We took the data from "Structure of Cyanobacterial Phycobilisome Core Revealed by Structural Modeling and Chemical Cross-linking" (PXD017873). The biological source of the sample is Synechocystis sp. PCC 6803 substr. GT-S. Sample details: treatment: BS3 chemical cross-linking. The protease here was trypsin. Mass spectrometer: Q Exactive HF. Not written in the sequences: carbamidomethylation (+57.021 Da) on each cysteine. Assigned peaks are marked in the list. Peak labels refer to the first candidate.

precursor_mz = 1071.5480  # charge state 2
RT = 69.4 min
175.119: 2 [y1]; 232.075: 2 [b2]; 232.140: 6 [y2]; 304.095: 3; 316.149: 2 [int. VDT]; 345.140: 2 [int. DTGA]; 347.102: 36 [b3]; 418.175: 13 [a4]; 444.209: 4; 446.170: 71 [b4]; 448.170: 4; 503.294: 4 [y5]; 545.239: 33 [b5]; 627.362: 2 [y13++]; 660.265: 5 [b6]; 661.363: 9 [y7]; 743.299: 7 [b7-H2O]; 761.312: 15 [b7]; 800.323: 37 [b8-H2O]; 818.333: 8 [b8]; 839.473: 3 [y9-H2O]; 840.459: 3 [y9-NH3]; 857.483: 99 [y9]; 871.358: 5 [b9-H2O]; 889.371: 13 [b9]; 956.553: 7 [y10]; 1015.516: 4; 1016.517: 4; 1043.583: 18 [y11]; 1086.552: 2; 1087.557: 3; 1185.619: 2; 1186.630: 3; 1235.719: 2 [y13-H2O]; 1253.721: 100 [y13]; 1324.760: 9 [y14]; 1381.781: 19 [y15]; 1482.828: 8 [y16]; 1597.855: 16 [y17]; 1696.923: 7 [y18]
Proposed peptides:
  [Carbamyl]-GMDVVDTGAPISVPVGTGTLGR (prob. 0.90)
Modifications: carbamylation on the N-terminus; Formula: C90H152N26O32S; Theoretical neutral mass: 2141.0787 Da; Precursor mass error: +1.3 ppm; Explained intensity: 95%; Bond coverage: 15 of 21; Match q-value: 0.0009; Source protein: ATP synthase subunit beta (atpD, P26527); Residues: 78-99; Residues the ladder does not order: G1-M2, P10-I11, P14-V15, G16-T17, G18-L20